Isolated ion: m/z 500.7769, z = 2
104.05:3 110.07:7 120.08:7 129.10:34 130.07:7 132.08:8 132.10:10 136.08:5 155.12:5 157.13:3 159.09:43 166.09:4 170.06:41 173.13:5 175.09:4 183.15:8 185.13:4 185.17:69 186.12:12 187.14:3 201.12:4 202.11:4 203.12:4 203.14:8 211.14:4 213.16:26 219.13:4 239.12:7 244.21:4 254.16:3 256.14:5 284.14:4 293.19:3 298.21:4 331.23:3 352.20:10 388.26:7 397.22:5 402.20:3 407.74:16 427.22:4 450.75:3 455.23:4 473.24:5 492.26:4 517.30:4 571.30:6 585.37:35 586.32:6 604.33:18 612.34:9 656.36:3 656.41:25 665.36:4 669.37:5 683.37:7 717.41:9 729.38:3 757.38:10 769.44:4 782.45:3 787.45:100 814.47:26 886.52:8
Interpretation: WPLSEGKAL (prob. 99%)
Molecular formula: C47H73N11O13 | Calculated mass: 999.5389 Da | Precursor mass error: +0.3 ppm | Protein match: DNA repair protein RAD50 (RAD50, Q92878) | Protein positions: 164-172 | Organism: Homo sapiens | Observed mass: 999.539 Da
Fragment assignments:
y1: 132.10
y2: 203.14
y3: 331.23
y4: 388.26
y5: 517.30
y6: 604.33
y7: 717.41
y8: 814.47
y8²⁺: 407.74
b2: 284.14
b3: 397.22
y2-H2O: 185.13
y6-H2O: 586.32
a2: 256.14
p-NH3²⁺: 492.26
SEGK internal: 402.20
PLSE internal: 427.22
PLSEGK internal: 612.34
immonium W: 159.09
Another precursor seems to contribute: LVMAPRTVL (2+, m/z 500.30): b2 213.16, y5 585.37, y6 656.41, b7 769.44, y7 787.45, y8 886.52

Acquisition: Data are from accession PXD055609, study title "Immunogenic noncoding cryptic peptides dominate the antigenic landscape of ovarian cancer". The sample derives from Homo sapiens. Conditions of this sample: clinical group: metastatic ovarian cancer; extract: HLA class I immunopeptidome. There was no protease digestion in this experiment. Precursors were fragmented using HCD; instrument: Orbitrap Eclipse.